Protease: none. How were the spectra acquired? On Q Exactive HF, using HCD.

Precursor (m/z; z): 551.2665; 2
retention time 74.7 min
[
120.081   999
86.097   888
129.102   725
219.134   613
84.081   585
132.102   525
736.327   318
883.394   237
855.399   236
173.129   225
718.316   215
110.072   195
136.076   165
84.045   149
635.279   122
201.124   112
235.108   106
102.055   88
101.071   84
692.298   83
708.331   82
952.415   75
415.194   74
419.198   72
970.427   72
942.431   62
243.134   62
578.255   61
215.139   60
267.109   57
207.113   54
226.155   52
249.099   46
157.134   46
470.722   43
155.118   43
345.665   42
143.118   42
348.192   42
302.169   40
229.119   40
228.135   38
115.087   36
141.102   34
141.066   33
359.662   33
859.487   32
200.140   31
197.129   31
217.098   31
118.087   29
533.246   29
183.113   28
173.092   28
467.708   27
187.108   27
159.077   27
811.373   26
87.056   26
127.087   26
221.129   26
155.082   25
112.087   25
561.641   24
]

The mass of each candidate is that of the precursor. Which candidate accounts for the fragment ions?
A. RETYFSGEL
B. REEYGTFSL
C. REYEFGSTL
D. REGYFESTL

B fits best. The b and y ion matches total 2 for A, 8 for B, 3 for C and 2 for D.

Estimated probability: 99%
What each peak is:
| m/z | ion |
|---|---|
| 84.045 | imm E-H2O |
| 86.097 | imm L/I |
| 102.055 | imm E |
| 112.087 | imm R-NH3 |
| 120.081 | imm F |
| 132.102 | y1 |
| 136.076 | imm Y |
| 141.066 | internal GT-H2O |
| 159.077 | internal GT |
| 201.124 | y2-H2O |
| 207.113 | internal FS-CO |
| 217.098 | internal FS-H2O |
| 219.134 | y2 |
| 235.108 | internal FS |
| 348.192 | y3-H2O |
| 359.662 | b6-H2O²⁺ |
| 415.194 | b3 |
| 578.255 | b4 |
| 635.279 | b5 |
| 708.331 | a6 |
| 718.316 | b6-H2O |
| 736.327 | b6 |
| 855.399 | a7 |
| 883.394 | b7 |
| 942.431 | a8 |
| 952.415 | b8-H2O |
| 970.427 | b8 |